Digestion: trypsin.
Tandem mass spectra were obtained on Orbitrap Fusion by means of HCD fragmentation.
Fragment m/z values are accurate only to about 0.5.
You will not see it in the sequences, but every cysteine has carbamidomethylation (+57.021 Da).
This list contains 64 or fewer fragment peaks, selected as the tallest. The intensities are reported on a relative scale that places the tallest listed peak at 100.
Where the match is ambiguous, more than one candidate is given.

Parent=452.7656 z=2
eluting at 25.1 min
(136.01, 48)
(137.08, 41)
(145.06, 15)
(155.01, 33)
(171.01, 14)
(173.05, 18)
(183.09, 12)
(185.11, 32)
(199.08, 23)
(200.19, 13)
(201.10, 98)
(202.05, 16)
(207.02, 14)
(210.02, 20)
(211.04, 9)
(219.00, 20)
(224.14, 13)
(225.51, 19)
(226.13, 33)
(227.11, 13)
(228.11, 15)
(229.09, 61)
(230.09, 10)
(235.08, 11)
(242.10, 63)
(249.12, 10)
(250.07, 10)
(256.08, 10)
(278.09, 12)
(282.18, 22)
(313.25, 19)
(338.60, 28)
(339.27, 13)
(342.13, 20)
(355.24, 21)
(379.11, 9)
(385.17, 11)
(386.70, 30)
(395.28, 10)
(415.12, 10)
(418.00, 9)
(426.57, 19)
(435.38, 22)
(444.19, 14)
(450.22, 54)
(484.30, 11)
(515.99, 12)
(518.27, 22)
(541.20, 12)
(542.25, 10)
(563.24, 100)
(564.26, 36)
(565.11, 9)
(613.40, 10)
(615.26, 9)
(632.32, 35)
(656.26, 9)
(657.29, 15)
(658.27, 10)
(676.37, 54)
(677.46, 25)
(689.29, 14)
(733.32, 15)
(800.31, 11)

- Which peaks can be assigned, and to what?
  185.11 y1+, 313.25 y2+, 450.22 y3+, 563.24 y4+, 282.18 y4++, 676.37 y5+, 395.28 y6++, 229.09 b2+, 342.13 b3+, 201.10 a2+, 564.26 y4+ 13C, 677.46 y5+ 13C

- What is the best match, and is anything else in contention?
  DLILHQR[Label:13C(6)15N(4)] (99%)